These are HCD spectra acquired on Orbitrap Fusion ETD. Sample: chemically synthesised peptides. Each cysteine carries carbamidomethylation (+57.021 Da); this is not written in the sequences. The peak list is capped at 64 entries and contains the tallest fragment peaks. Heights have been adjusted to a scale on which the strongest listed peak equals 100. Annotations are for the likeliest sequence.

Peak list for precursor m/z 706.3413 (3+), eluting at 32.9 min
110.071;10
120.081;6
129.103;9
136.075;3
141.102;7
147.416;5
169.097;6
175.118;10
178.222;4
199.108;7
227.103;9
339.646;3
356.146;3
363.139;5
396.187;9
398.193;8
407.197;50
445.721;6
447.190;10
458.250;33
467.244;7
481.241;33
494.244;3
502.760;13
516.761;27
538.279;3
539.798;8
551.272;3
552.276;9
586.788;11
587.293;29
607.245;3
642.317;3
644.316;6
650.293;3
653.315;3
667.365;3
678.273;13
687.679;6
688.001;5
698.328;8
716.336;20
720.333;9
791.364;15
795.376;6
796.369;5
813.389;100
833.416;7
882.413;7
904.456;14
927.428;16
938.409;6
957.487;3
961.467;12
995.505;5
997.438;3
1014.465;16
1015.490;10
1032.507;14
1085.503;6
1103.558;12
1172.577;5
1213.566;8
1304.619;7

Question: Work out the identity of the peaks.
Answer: 175.118 y1 +R, 458.250 y3 +PW, 587.293 y4 +E, 716.336 y5 +E, 813.389 y6 +P, 407.197 y6^2+, 927.428 y7 +N, 1014.465 y8 +S, 1085.503 y9 +A, 1213.566 y11 +GA, 169.097 b2 +AP, 678.273 b6, 339.646 b6^2+, 791.364 b7 +L, 396.187 b7^2+, 904.456 b8 +L, 961.467 b9 +G, 481.241 b9^2+, 1032.507 b10 +A, 516.761 b10^2+, 1103.558 b11 +A, 552.276 b11^2+, 1304.619 b13 +SN, 698.328 y5-H2O, 795.376 y6-H2O, 796.369 y6-NH3, 398.193 y6-H2O^2+, 997.438 y8-NH3, 1015.490 b10-NH3, 1172.577 b12-H2O, 586.788 b12-H2O^2+, 141.102 a2, 650.293 a6, 199.108 internal PE-CO, 227.103 internal PE, 356.146 internal PEE, 607.245 internal PENEH, 720.333 internal PENEHL, 110.071 H immonium

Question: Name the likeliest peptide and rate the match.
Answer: APENEHLLGAASNPEEPWR 99%